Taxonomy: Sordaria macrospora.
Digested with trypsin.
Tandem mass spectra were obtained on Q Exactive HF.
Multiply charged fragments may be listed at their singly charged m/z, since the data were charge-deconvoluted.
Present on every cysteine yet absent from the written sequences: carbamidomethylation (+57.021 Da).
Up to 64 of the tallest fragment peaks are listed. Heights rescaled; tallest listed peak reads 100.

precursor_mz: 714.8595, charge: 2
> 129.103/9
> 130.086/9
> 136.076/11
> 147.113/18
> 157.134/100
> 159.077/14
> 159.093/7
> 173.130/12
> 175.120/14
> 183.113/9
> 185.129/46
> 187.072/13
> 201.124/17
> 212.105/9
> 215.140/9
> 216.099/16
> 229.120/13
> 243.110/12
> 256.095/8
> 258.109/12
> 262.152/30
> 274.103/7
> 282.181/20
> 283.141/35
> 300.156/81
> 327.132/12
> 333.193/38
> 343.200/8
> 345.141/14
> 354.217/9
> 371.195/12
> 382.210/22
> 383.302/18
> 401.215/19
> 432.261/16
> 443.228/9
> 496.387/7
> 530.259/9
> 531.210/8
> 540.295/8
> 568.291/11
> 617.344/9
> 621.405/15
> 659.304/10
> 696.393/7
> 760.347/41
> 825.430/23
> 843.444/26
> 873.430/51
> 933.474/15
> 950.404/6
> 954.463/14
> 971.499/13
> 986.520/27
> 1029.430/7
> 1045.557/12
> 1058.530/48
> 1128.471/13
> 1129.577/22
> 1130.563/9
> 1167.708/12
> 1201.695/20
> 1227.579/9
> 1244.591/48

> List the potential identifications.
AIDASQEPGQVWK, 99%

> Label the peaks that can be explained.
147.113 (y1); 333.193 (y2); 432.261 (y3); 617.344 (y5); 843.444 (y7); 971.499 (y8); 1058.530 (y9); 1129.577 (y10); 1244.591 (y11); 185.129 (b2); 300.156 (b3); 371.195 (b4); 129.103 (y1-18); 130.086 (y1-17); 825.430 (y7-18); 954.463 (y8-17); 1227.579 (y11-17); 157.134 (a2); 343.200 (a4); 159.077 (int(AS)); 187.072 (int(DA)); 201.124 (int(ID-28)); 216.099 (int(SQ)); 229.120 (int(ID)); 256.095 (int(DAS-18)); 258.109 (int(QE)); 274.103 (int(DAS)); 283.141 (int(PGQ)); 327.132 (int(SQE-18)); 345.141 (int(SQE)); 382.210 (int(PGQV)); 568.291 (int(PGQVW)); 159.093 (W immonium)

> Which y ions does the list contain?
y1, y2, y3, y5, y7, y8, y9, y10 and y11.

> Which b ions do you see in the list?
b2, b3 and b4.

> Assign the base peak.
m/z 157.134 is due to a2, that is, the first 2 residues (AI), charge 1+, minus CO.